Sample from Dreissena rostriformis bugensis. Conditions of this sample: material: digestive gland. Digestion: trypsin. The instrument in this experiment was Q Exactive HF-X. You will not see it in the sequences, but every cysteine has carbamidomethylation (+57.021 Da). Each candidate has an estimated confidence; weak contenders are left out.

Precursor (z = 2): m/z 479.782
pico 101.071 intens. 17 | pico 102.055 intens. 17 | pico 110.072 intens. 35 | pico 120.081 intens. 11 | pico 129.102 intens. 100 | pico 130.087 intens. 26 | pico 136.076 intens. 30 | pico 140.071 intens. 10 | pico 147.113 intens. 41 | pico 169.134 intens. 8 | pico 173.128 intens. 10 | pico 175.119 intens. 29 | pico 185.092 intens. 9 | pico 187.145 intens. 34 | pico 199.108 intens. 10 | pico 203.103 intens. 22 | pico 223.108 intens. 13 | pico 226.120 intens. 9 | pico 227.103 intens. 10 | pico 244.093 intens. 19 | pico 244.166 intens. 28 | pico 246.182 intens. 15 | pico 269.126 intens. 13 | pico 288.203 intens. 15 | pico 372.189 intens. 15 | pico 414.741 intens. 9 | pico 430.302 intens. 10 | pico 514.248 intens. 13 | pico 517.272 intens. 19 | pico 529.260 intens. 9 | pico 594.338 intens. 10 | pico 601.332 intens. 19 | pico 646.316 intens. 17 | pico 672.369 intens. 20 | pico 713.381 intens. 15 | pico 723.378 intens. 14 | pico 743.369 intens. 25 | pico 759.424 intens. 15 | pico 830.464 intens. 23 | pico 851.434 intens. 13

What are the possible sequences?
KADVDLAVK (secure, 99%)

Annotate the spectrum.
129.10: y1-H2O
130.09: y1-NH3
147.11: y1
199.11: b4-NH3++
246.18: y2
430.30: y4
529.26: b5
713.38: b7
759.42: y7
830.46: y8